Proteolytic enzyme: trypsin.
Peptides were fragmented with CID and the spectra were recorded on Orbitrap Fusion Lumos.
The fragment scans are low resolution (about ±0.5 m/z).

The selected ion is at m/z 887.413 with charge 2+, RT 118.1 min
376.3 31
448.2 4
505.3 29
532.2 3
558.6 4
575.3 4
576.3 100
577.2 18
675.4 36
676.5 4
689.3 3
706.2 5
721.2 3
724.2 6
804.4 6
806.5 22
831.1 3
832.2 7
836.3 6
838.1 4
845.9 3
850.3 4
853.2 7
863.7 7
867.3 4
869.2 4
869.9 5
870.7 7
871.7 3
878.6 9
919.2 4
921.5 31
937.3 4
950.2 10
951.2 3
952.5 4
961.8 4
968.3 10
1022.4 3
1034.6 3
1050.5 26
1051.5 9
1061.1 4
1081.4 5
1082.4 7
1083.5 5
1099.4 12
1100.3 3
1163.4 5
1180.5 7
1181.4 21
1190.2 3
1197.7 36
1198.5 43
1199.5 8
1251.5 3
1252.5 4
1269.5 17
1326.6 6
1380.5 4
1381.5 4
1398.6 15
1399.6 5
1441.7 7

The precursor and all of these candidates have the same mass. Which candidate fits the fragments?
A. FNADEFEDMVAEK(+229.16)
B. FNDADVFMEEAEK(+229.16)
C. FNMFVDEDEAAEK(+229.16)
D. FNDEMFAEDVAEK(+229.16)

Choose A, FNADEFEDMVAEK(+229.16).

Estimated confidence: 0.99
Annotation:
376.3,y1
505.3,y2
576.3,y3
675.4,y4
806.5,y5
921.5,y6
1050.5,y7
1197.7,y8
1326.6,y9
1441.7,y10
448.2,b4
577.2,b5
724.2,b6
853.2,b7
968.3,b8
1099.4,b9
1198.5,b10
1269.5,b11
1398.6,b12
706.2,b6-H2O
836.3,b7-NH3
950.2,b8-H2O
1081.4,b9-H2O
1082.4,b9-NH3
1180.5,b10-H2O
1181.4,b10-NH3
1251.5,b11-H2O
1252.5,b11-NH3
1380.5,b12-H2O
878.6,p-H2O 2+
676.5,y4 iso1
951.2,b8-H2O iso1
1051.5,y7 iso1
1083.5,b9-NH3 iso1
1100.3,b9 iso1
1199.5,b10 iso1
1399.6,b12 iso1